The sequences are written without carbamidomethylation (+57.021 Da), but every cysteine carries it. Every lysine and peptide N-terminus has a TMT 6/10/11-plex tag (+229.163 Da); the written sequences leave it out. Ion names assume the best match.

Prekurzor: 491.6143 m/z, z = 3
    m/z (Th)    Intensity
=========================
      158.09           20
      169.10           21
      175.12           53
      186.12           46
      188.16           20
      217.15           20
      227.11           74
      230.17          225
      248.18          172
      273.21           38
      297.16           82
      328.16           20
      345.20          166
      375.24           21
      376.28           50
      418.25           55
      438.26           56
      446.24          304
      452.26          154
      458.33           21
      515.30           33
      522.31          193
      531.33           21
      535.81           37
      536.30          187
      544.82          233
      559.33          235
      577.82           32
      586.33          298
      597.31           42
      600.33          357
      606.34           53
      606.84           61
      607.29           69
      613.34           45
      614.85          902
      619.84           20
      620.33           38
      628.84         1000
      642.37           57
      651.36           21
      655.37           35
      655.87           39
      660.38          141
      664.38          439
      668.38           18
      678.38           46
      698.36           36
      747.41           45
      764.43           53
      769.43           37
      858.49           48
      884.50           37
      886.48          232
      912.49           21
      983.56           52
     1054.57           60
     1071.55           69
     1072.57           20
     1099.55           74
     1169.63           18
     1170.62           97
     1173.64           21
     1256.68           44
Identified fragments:
- 217.15: y2+ +VV
- 345.20: b1+ +D
- 446.24: b2+ +T
- 559.33: b3+ +L
- 660.38: b4+ +T
- 747.41: b5+ +S
- 452.26: b6++ +R
- 536.30: b8++ +PA
- 600.33: b9++ +Q
- 1256.68: b10+ +G
- 628.84: b10++
- 678.38: b11++ +V
- 642.37: b4-H2O+
- 886.48: b6-NH3+
- 1054.57: b8-NH3+
- 619.84: b10-H2O++
- 620.33: b10-NH3++
- 418.25: a2+
- 531.33: a3+
- 169.10: internal PA
- 297.16: internal PAQ
- 230.17: whole tag
Call: DTLTSRPAQGVV [very strong]
Mods: only the fixed ones; Chemical formula: C60[13C]4H110N17[15N]O21; Monoisotopic mass: 1471.8197 Da; Precursor error: +0.9 ppm; Cleavages seen: 10 of 11; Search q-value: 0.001; Protein match: Fibronectin (FN1, P02751); Location: 1888-1899; Termini: one end was not made by the enzyme; Order not fixed by the main ion series: P7-A8

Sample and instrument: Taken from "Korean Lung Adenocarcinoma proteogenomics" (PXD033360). Organism of origin: Homo sapiens. Sample conditions: material: lung tissue; clinical group: never-smoker lung adenocarcinoma without EGFR or ALK alteration; extract: tryptic peptides, high-pH reversed-phase fraction, global proteome; fraction: 7. Peptides were produced with trypsin as the protease. The measurements used Q Exactive as the mass spectrometer and HCD for fragmentation.